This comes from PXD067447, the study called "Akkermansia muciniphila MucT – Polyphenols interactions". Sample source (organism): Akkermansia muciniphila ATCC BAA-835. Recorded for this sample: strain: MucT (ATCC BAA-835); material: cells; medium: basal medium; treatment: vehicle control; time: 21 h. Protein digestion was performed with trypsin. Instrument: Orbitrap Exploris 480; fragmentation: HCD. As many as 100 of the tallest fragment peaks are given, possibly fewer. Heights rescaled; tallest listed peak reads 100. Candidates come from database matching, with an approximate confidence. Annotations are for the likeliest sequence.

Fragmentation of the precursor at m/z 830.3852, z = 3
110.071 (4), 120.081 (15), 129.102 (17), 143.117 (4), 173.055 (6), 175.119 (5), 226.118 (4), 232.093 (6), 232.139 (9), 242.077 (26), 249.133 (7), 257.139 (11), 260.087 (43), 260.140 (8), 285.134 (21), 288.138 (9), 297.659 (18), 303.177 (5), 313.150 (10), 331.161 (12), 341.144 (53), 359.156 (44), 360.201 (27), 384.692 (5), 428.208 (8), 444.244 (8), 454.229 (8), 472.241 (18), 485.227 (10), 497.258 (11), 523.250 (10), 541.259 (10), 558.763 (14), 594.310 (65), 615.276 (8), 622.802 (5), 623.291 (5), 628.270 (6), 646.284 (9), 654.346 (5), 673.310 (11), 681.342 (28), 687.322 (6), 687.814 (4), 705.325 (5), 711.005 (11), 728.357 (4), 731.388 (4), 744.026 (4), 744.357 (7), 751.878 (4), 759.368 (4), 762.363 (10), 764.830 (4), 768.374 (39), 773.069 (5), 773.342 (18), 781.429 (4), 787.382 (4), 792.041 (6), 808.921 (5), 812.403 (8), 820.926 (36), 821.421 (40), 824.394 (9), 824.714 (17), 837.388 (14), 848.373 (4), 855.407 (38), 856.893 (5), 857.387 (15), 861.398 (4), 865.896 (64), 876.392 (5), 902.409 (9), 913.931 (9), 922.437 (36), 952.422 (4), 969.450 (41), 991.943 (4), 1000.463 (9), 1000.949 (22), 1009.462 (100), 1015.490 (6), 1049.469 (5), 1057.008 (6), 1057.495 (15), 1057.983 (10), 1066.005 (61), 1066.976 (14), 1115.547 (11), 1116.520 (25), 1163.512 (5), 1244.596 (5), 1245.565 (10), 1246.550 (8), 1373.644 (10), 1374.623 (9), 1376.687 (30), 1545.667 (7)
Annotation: y1 at 175.119, y2 at 232.139, y3 at 303.177, y4 at 360.201, y5 at 497.258, y5²⁺ at 249.133, y6 at 594.310, y6²⁺ at 297.659, y7 at 681.342, y8 at 768.374, y8²⁺ at 384.692, y9 at 855.407, y9²⁺ at 428.208, y10 at 969.450, y10²⁺ at 485.227, y11 at 1116.520, y11²⁺ at 558.763, y12 at 1245.565, y15 at 1545.667, y15²⁺ at 773.342, y16²⁺ at 837.388, y17²⁺ at 865.896, y18²⁺ at 922.437, y19²⁺ at 1009.462, y20²⁺ at 1066.005, y21³⁺ at 744.026, y23³⁺ at 792.041, b2 at 173.055, b3 at 260.087, b4 at 359.156, b5 at 472.241, b6 at 646.284, b7 at 759.368, b11 at 1115.547, b12 at 1244.596, b12²⁺ at 622.802, b13 at 1373.644, b13²⁺ at 687.322, b16²⁺ at 861.398, y10-NH3 at 952.422, y15-NH3²⁺ at 764.830, y17-H2O²⁺ at 856.893, y17-NH3²⁺ at 857.387, y18-NH3²⁺ at 913.931, y19-H2O²⁺ at 1000.463, y19-NH3²⁺ at 1000.949, y20-H2O²⁺ at 1057.008, y20-NH3²⁺ at 1057.495, b3-H2O at 242.077, b4-H2O at 341.144, b5-H2O at 454.229, b6-H2O at 628.270, a3 at 232.093, a4 at 331.161, a5 at 444.244, prec-NH3³⁺ at 824.714, int IC[Propionamide] at 288.138, immonium H at 110.071, immonium F at 120.081, y21³⁺ isotope at 744.357
Ranking:
- DGSVIC[Propionamide]IGKGNEEFNSSSPHGAGR, 90%
Chemical formula: C102H161N33O38S; Precursor error: -2.5 ppm; Share of listed intensity explained: 74%; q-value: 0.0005; Protein: 3'-phosphate/5'-hydroxy nucleic acid ligase (Amuc_0909, B2UQK6); Residues: 278-301; Order not shown by the fragments: G10-N11